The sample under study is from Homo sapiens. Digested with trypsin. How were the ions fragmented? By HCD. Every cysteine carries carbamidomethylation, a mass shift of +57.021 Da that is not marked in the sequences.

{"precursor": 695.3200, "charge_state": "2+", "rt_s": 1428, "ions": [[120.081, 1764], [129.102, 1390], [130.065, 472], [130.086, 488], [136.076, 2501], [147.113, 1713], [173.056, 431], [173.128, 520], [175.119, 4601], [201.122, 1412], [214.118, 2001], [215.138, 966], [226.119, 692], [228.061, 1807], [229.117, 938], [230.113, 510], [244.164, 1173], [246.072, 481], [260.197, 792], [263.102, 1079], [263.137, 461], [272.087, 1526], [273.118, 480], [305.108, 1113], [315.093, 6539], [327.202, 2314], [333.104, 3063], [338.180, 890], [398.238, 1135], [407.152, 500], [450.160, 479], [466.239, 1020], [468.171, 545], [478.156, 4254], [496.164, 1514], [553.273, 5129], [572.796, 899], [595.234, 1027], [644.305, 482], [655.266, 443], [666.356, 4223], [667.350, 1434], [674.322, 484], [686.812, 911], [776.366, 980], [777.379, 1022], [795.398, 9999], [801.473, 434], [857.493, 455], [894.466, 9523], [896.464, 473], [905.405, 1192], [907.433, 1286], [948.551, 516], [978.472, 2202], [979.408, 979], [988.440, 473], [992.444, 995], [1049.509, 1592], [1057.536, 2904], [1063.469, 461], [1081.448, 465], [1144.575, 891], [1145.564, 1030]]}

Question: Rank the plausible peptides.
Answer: [Carbamyl]-SDSYVELSQYR 0.99

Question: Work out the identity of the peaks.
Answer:
y6 795.398
y7 894.466
b3-H2O 315.093
y4 553.273
y1 175.119
b4-H2O 478.156
y5 666.356
b3 333.104
y8 1057.536
imm. Y 136.076
b2-H2O 228.061
b4 496.164
LS internal 201.122
a3 305.108
b5 595.234
y6-H2O 777.379
y3 466.239
VE internal 229.117
precursor-NH3 2+ 686.812
y9 1144.575
y2 338.180
a4 468.171
LS-CO internal 173.128
b2 246.072
YV internal 263.137